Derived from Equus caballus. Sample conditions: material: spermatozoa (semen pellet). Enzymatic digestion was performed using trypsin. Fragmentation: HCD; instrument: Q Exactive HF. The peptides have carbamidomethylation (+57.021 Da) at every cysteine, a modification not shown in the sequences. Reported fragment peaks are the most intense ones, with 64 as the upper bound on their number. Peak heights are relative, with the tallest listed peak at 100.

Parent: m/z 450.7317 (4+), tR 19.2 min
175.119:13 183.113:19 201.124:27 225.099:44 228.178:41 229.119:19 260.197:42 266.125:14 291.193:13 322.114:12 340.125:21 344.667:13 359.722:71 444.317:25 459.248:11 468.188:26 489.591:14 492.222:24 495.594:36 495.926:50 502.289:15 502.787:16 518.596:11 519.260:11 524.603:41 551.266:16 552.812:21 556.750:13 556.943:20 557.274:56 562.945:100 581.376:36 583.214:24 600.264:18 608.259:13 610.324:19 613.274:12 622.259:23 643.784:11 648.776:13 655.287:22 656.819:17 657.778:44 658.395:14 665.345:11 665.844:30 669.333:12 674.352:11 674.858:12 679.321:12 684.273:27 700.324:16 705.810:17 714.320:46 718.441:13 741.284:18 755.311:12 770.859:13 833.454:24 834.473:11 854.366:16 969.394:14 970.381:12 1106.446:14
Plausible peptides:
1. LDSHQDTGIDHHALLK	confident, 99%
PTMs: none
Elemental formula: C77H122N24O26
Monoisotopic mass: 1798.8962 Da
Error: +0.8 ppm
Explained intensity: 57%
Cleavages seen: 14 of 15
Measured neutral mass: 1798.898 Da
Peak assignments: 201.124 = a2 | 225.099 = int SH | 229.119 = b2 | 260.197 = y2 | 266.125 = int HQ | 291.193 = y5^2+ | 322.114 = int DSH-H2O | 340.125 = int DSH | 359.722 = y6^2+ | 444.317 = y4 | 459.248 = int HHAL | 495.594 = y13^3+ | 495.926 = y13^3+ isotope | 502.289 = y9^2+ | 502.787 = y9^2+ isotope | 524.603 = y14^3+ | 552.812 = y10^2+ | 562.945 = y15^3+ | 581.376 = y5 | 610.324 = y11^2+ | 665.345 = y12-H2O^2+ | 665.844 = y12-NH3^2+ | 674.352 = y12^2+ | 674.858 = y12^2+ isotope | 705.810 = b13-NH3^2+ | 714.320 = b13^2+ | 718.441 = y6 | 770.859 = b14^2+ | 833.454 = y7 | 854.366 = b8